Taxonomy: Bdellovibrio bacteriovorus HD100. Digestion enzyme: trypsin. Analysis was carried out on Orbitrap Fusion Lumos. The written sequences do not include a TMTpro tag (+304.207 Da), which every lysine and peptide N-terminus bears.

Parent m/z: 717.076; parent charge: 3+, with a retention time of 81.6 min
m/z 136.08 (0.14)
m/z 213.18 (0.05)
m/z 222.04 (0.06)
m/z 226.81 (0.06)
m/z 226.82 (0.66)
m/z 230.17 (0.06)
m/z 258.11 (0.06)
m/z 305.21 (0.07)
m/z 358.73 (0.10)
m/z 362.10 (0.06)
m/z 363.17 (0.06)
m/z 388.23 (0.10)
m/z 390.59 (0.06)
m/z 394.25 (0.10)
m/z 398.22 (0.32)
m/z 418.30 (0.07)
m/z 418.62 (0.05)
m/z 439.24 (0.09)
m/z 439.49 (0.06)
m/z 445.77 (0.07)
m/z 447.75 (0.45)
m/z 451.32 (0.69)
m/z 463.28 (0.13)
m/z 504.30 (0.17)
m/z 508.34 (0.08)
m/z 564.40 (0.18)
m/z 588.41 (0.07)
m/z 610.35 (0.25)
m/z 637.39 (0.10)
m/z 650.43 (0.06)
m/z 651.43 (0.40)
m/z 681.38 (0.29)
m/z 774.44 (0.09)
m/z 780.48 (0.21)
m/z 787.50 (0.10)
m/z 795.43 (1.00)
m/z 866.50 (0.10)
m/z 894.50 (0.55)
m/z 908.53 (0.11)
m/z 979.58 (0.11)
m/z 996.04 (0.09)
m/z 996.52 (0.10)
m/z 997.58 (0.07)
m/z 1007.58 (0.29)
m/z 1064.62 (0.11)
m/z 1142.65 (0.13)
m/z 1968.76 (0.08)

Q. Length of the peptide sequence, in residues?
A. 14 residues.

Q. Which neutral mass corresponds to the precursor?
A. Computed: 2148.206 Da. Method: (m/z − 1.00728) × 3.

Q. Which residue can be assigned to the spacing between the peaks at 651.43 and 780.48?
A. The observed gap, 129.05, agrees with the residue mass of glutamate (E), 129.04.

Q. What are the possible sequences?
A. SAFANVIYAQESLK
Estimated probability: 0.99

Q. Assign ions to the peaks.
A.
  451.32 y1
  564.40 y2
  651.43 y3
  780.48 y4
  908.53 y5
  979.58 y6
  1142.65 y7
  463.28 b2
  610.35 b3
  681.38 b4
  795.43 b5
  894.50 b6
  1007.58 b7
  445.77 y5-H2O++
  866.50 a6
  258.11 QE internal
  363.17 YAQ internal
  136.08 immonium Y
  305.21 whole tag
Further peaks fit a co-eluting peptide: LGIQAFEPVLHEGK, charge 3, m/z 716.09; its peaks: y2 508.34, b3 588.41, y3 637.39, y4 774.44, b5 787.50